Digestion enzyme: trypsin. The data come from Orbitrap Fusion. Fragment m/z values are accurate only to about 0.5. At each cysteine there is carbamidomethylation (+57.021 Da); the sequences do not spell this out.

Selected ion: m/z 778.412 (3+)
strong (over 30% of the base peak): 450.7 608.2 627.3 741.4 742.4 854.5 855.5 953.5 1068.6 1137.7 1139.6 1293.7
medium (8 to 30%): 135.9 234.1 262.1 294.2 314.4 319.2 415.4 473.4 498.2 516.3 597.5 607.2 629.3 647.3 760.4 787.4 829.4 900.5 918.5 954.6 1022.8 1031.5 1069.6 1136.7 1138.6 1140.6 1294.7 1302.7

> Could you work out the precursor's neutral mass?
That works out to 2332.214 Da: (m/z − 1.00728) × 3.

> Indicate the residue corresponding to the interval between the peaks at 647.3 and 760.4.
The peaks are 113.1 apart, matching leucine or isoleucine (L/I) with residue mass 113.1.

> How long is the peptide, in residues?
It contains 21 residues.

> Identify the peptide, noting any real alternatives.
* EM[+15.9949]ASVLLSALYADVINPNQIR (prob. 99%)

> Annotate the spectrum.
| m/z | ion |
|---|---|
| 314.4 | y5++ |
| 516.3 | b10++ or b5-H2O |
| 627.3 | y5 |
| 629.3 | b6-H2O |
| 647.3 | b6 |
| 741.4 | y6 |
| 742.4 | y6 isotope |
| 760.4 | b7 |
| 787.4 | y14++ |
| 829.4 | b8-H2O |
| 854.5 | y7 |
| 855.5 | y7 isotope |
| 900.5 | b9-H2O or y16++ |
| 918.5 | b9 |
| 953.5 | y8 |
| 954.6 | y8 isotope |
| 1031.5 | b10 |
| 1068.6 | y9 |
| 1069.6 | y9 isotope |
| 1139.6 | y10 |
| 1140.6 | y10 isotope |
| 1302.7 | y11 |

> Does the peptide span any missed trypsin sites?
The peptide contains none.

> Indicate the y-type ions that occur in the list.
y5, y6, y7, y8, y9, y10, y11 and y14.

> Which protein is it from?
MA3 DOMAIN-CONTAINING TRANSLATION REGULATORY FACTOR 3 (MRF3, Q8W4Q4), residues 170 to 190 (not unique: other genes encoding it, 1).

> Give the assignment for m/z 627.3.
mz=627.3; ion=y5; description=the last 5 residues (PNQIR), charge 1+